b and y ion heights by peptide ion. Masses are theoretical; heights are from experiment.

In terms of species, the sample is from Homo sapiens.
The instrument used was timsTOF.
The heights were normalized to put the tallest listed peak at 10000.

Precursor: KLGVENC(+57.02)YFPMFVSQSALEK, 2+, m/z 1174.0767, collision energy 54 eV
[389.239,3215] "y3",[398.276,2380] "b4",[547.309,6665] "y5",[641.362,7021] "b6",[675.367,2976] "y6",[762.399,8569] "y7",[801.392,6069] "b7",[861.468,5117] "y8",[1008.536,10000] "y9",[1111.524,5356] "b9"

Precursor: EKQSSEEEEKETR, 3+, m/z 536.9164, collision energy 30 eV
[276.167,6143] "y2",[331.677,7998] "y5 2+",[396.198,5928] "y6 2+",[405.209,5215] "y3",[460.720,6069] "y7 2+",[473.235,7285] "b4",[525.241,9214] "y8 2+",[533.304,5142] "y4",[568.757,5356] "y9 2+",[612.273,5430] "y10 2+",
[662.347,10000] "y5",[667.291,7144] "b11 2+",[676.302,3928] "y11 2+",[791.389,5142] "y6",[818.353,4500] "b7",[920.432,714] "y7",[1049.475,3357] "y8",[1136.507,3428] "y9"

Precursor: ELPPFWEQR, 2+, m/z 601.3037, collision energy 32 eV
[303.178,3977] "y2",[432.220,6021] "y3",[584.308,4431] "b5",[618.299,10000] "y4",[765.368,6362] "y5",[862.421,6816] "y6",[959.473,5229] "y7",[1072.557,6138] "y8"

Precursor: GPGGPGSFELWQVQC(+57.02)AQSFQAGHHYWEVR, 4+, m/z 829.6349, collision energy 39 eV
[403.230,7871] "y3",[423.199,5557] "b6",[577.778,9722] "y9 2+",[589.309,5000] "y4",[657.299,2686] "b8",[715.342,2686] "y11 2+",[758.858,10000] "y12 2+",[822.887,5742] "y13 2+",[858.406,5000] "y14 2+",[889.432,3057] "y6",
[899.426,5093] "b10",[938.421,6387] "y15 2+",[1002.450,5186] "y16 2+",[1051.984,8613] "y17 2+",[1083.512,1019] "y8",[1085.505,7593] "b11",[1116.014,7871] "y18 2+",[1154.549,6206] "y9",[1213.564,5000] "b12",[1282.608,3057] "y10"

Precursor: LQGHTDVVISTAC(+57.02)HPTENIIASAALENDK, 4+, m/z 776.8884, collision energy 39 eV
[376.183,5645] "y3",[376.190,8438] "b7 2+",[424.211,6191] "y8 2+",[425.725,6733] "b8 2+",[436.230,7144] "b4",[505.225,3401] "y4",[525.783,7075] "b10 2+",[537.278,4219] "b5",[618.309,7349] "y5",[689.346,3743] "y6",
[751.373,4285] "b7",[760.370,4490] "b14 2+",[760.384,6733] "y7",[847.416,4285] "y8",[850.442,10000] "b8",[918.453,6528] "y9",[923.941,6870] "b17 2+",[963.526,1428] "b9",[980.963,7485] "b18 2+",[1031.537,4829] "y10",
[1037.505,4353] "b19 2+",[1071.510,6396] "y20 2+",[1094.047,5576] "b20 2+",[1151.605,3606] "b11"

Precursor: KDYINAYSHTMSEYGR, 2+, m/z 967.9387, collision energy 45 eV
[395.204,5518] "y3",[520.277,10000] "b4",[634.320,7588] "b5",[843.367,3103] "y7",[868.420,3965] "b7",[980.425,5605] "y8",[1067.458,2759] "y9",[1415.601,4224] "y12"

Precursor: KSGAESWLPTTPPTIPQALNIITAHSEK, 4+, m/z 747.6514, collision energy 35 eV
[430.219,5752] "b8 2+",[473.235,3357] "b5",[478.745,6372] "b9 2+",[500.246,4863] "y4",[560.267,7192] "b6",[571.283,1713] "y5",[672.331,5752] "y6",[711.391,6440] "y13 2+",[746.347,3425] "b7",[785.415,3972] "y7",
[859.431,5615] "b8",[866.983,4658] "y16 2+",[898.499,4041] "y8",[915.510,10000] "y17 2+",[1012.542,3289] "y9",[1057.531,4658] "b10",[1125.626,5410] "y10",[1158.579,4314] "b11",[1244.676,3425] "b24 2+"

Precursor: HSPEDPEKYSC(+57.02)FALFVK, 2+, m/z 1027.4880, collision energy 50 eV
[225.098,6904] "b2",[393.250,9644] "y3",[506.334,10000] "y4",[566.221,5835] "b5",[577.371,7500] "y5",[792.316,7617] "b7",[971.502,2976] "y8",[1083.474,3096] "b9",[1488.755,4285] "y12"

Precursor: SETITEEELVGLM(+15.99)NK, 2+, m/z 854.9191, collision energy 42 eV
[261.156,6431] "y2",[318.130,6431] "b3",[408.191,4358] "y3",[521.275,3713] "y4",[532.261,9429] "b5",[578.297,10000] "y5",[661.304,7212] "b6",[677.365,6929] "y6",[790.346,4929] "b7",[790.449,2285] "y7",
[919.389,7002] "b8",[919.492,3713] "y8",[1032.473,4856] "b9",[1048.534,6572] "y9",[1131.542,2142] "b10",[1278.625,3428] "y11"

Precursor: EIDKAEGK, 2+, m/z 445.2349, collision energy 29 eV
[333.177,7002] "y3",[532.309,7202] "y5",[647.336,10000] "y6",[686.336,7202] "b6",[743.357,3799] "b7",[760.420,2666] "y7"

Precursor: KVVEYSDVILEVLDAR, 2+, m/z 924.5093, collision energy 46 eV
[246.156,6968] "y2",[327.239,9092] "b3",[456.282,5151] "b4",[474.267,7173] "y4",[573.336,5557] "y5",[619.345,3435] "b5",[702.378,4243] "y6",[706.377,10000] "b6",[815.462,6162] "y7",[821.404,1718] "b7",
[920.472,5352] "b8",[928.546,7979] "y8",[1033.556,2020] "b9",[1142.642,6162] "y10",[1229.674,5557] "y11"

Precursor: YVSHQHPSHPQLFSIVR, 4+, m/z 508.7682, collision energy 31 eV
[387.271,4082] "y3",[474.303,10000] "y4",[621.372,4490] "y5",[649.805,2856] "b11 2+",[709.389,3743] "y12 2+",[734.456,2856] "y6",[752.347,1428] "b6",[959.567,2654] "y8"

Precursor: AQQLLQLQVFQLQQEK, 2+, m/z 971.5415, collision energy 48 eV
[276.155,4465] "y2",[328.162,10000] "b3",[404.214,3962] "y3",[441.246,3271] "b4",[532.273,4780] "y4",[554.330,6099] "b5",[645.357,3774] "y5",[682.388,4214] "b6",[773.415,5029] "y6",[795.472,3962] "b7",
[920.484,1761] "y7",[923.531,2327] "b8",[1019.552,3081] "y8",[1022.599,2013] "b9",[1147.611,2705] "y9",[1260.695,1824] "y10",[1297.726,4968] "b11",[1388.753,566] "y11",[1501.837,2390] "y12"

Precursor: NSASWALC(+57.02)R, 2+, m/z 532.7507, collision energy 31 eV
[335.150,4114] "y2",[448.234,3481] "y3",[519.271,9365] "y4",[705.350,4619] "y5",[792.382,10000] "y6",[863.419,1772] "y7",[950.451,3101] "y8"